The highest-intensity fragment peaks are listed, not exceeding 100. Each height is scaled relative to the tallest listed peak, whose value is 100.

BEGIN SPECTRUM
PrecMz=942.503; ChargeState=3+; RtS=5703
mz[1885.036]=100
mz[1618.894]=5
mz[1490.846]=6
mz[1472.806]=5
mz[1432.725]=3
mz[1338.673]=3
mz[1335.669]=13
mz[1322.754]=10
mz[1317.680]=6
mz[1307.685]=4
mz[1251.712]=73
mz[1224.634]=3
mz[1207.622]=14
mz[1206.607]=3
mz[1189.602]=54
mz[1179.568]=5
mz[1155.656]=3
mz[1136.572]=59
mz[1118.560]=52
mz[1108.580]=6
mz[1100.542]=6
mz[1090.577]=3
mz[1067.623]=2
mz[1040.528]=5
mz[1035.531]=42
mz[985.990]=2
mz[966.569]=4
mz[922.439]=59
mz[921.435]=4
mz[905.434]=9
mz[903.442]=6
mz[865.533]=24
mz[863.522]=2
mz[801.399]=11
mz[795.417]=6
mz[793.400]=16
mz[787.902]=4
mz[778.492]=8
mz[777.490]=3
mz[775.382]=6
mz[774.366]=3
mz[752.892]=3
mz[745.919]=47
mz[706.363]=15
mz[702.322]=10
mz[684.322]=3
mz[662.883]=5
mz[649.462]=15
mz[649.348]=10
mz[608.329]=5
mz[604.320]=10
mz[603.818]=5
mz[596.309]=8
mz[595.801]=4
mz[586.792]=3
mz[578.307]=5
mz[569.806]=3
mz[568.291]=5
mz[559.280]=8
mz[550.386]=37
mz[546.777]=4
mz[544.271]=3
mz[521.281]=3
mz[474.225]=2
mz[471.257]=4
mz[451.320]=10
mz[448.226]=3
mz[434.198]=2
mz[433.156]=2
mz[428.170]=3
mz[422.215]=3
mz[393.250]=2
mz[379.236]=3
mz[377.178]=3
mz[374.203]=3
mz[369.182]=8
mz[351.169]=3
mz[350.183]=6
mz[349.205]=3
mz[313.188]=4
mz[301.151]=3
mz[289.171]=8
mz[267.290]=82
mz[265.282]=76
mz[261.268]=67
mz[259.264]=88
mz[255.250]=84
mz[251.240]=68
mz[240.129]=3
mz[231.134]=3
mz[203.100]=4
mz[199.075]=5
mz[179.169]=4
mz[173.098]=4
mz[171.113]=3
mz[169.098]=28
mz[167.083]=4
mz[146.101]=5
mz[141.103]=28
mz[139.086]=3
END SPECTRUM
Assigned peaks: 451.32 is y1 +K(+304.21) | 550.39 is y2 +V | 649.46 is y3 +V | 778.49 is y4 +E | 865.53 is y5 +S | 966.57 is y6 +T | 1067.62 is y7 +T | 1251.71 is y9 +PS | 1322.75 is y10 +A | 1490.85 is y12 +PA | 745.92 is y12²⁺ | 1618.89 is y13 +Q | 578.31 is b3 +(+304.21)-GSE | 649.35 is b4 +A | 706.36 is b5 +G | 793.40 is b6 +S | 922.44 is b7 +E | 1035.53 is b8 +L | 1136.57 is b9 +T | 1207.62 is b10 +A | 1335.67 is b11 +Q | 1432.73 is b12 +P | 1472.81 is y12-H2O | 775.38 is b6-H2O | 1118.56 is b9-H2O | 1189.60 is b10-H2O | 1317.68 is b11-H2O | 1108.58 is a9 | 141.10 is internal-PA-CO | 169.10 is internal-PA | 301.15 is internal-TAQ
Candidates:
- (+304.21)-GSEAGSELTAQPAAPSTTSEVVK(+304.21) (0.99)
Formula: C108[13C]14H203N27[15N]4O44 | Calculated monoisotopic mass: 2824.4951 Da | Matched intensity: 44% | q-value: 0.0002 | Precursor neutral mass: 2824.487 Da

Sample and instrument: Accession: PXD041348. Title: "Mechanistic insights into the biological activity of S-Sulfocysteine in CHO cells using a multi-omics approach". Sample organism: Cricetulus griseus. The sample: run type: fraction series; strain: CHO-K1 GS; material: cells; extract: tryptic peptides, high pH reversed-phase fraction; fraction: fraction 2. Cleavage enzyme: trypsin. Source instrument: timsTOF Pro.